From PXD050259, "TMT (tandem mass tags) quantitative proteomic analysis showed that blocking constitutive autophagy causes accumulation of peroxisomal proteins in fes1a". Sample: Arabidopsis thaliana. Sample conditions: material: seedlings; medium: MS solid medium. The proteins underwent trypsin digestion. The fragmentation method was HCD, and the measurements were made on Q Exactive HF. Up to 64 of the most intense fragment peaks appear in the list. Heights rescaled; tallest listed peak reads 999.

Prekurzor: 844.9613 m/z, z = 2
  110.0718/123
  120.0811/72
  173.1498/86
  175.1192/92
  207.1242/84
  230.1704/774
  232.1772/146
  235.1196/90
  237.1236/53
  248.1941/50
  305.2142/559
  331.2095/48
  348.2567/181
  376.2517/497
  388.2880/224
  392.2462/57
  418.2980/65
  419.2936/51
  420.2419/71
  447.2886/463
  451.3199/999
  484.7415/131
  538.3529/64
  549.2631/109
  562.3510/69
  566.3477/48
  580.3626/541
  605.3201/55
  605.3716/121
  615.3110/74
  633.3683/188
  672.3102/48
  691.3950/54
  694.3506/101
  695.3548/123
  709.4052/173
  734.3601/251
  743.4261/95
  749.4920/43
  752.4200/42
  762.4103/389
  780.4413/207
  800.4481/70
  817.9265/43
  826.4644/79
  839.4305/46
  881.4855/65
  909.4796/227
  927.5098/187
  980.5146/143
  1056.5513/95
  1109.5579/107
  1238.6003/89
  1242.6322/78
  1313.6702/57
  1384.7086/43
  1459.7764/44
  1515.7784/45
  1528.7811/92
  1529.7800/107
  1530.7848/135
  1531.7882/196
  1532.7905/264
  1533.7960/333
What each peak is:
451.3199,y1
305.2142,whole tag
580.3626,y2
376.2517,b1
447.2886,b2
762.4103,b4
909.4796,b5
780.4413,y4
633.3683,b3
927.5098,y5
348.2567,a1
709.4052,y3
980.5146,b6
605.3716,a3
1109.5579,b7
1056.5513,y6
1238.6003,b8
1242.6322,y7
120.0811,immonium F
562.3510,y2-18
881.4855,a5
1313.6702,y8
691.3950,y3-18
419.2936,a2
Rank 1: [+304.2071]-AAWEFAEEK[+304.2071] (99%)
Modifications: a TMTpro tag on the N-terminus and a TMTpro tag on K9
Formula: C66[13C]14H119N13[15N]4O22
Calculated monoisotopic mass: 1687.9067 Da
Error: +0.8 ppm
Backbone bonds with an ion: 8 of 8
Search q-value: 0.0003
Precursor neutral mass: 1687.908 Da
Residues the ladder does not order: none